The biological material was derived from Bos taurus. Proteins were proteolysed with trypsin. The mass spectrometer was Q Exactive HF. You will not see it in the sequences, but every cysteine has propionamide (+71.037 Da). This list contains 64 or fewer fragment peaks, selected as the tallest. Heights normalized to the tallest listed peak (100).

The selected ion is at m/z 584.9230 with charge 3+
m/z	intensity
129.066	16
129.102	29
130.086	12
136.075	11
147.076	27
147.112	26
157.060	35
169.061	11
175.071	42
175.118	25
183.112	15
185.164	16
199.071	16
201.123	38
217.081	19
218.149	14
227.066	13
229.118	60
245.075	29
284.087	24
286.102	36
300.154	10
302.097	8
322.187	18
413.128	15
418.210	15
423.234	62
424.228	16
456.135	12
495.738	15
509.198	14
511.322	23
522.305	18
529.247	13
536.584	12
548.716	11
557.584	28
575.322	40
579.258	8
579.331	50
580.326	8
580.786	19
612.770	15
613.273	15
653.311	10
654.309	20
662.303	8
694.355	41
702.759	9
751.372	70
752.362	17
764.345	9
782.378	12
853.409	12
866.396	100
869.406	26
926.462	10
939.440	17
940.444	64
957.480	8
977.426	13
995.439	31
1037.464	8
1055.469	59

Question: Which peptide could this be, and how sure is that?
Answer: QGDEVSM(+15.99)HYDPM(+15.99)IAK (99%)

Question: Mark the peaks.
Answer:
147.112 → y1
218.149 → y2
575.322 → y5
853.409 → y7
495.738 → y8++
612.770 → y10++
662.303 → y11++
129.102 → y1-H2O
130.086 → y1-NH3
201.123 → y2-NH3
511.322 → y5-CH4SO
169.061 → b2-NH3
284.087 → b3-NH3
413.128 → b4-NH3
702.759 → b12-H2O++
136.075 → immonium Y
613.273 → y10++ isotope

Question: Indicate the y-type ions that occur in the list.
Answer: y1, y2, y5, y7, y8, y10 and y11.

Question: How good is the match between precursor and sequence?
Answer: With a calculated m/z of 584.9238, the error comes to -1.3 ppm.